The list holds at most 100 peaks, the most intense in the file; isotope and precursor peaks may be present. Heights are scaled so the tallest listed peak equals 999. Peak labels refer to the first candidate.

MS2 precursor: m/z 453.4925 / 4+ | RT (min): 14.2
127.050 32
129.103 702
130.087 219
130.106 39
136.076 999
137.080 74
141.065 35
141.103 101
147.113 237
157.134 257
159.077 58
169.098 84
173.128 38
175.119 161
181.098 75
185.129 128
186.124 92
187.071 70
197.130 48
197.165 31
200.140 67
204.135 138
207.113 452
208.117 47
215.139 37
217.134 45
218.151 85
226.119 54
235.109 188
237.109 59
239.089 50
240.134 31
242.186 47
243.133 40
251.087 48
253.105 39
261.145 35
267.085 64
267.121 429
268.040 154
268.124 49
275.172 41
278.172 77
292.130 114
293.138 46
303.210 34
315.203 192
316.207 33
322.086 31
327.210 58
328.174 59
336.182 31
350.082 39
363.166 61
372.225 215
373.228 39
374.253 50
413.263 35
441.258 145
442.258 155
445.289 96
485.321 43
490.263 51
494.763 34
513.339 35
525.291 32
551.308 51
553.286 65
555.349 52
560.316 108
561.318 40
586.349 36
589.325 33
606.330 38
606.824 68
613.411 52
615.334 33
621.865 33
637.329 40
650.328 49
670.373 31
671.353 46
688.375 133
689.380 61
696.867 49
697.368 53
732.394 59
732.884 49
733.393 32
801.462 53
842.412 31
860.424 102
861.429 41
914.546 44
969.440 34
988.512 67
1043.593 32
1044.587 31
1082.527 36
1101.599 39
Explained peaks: y1 +K at 147.113, y2 +A at 218.151, y6 at 688.375, y8 +GD at 860.424, y9 +K at 988.512, y9^2 at 494.763, y10 +L at 1101.599, y10^2 at 551.308, y11^2 +Q at 615.334, y12^2 +Y at 696.867, b2 +LA at 185.129, y1-18 at 129.103, y1-17 at 130.087, y2-18 at 200.140, y6-17 at 671.353, y6-17^2 at 336.182, y8-18 at 842.412, y11-18^2 at 606.330, y11-17^2 at 606.824, b10-18^2 at 553.286, a2 at 157.134, int AYQ at 363.166, imm. Y at 136.076, y1-18 iso1 at 130.106, imm. Y iso1 at 137.080, y6 iso1 at 689.380, y12^2 iso1 at 697.368, y8 iso1 at 861.429
What it could be: {"LAYAYQLKGDRDQAAK": 0.99}
PTMs: none; Elemental formula: C80H127N23O25; Share of listed intensity explained: 42%; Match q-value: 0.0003; Order taken from the database: L1-A2, Y3-A4, G9-D10, R11-A14
Looks chimeric with: IAKELIQDAAKR (3+, m/z 452.61): y1 at 175.119, y3 at 374.253, y4 at 445.289, b5 at 555.349, y5 at 560.316, y7 at 801.462, y8 at 914.546, y9 at 1043.593

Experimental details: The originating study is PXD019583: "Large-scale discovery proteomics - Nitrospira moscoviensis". The sample under study is from Nitrospira moscoviensis. Sample details: strain: M-1; genome: NZ_CP011801.1; material: cells; medium: NOB mineral salts medium with nitrite; setting: membrane bioreactor, steady state; extract: membrane protein fraction (DDM solubilised). Digestion enzyme: trypsin. Tandem mass spectra were obtained on Q Exactive.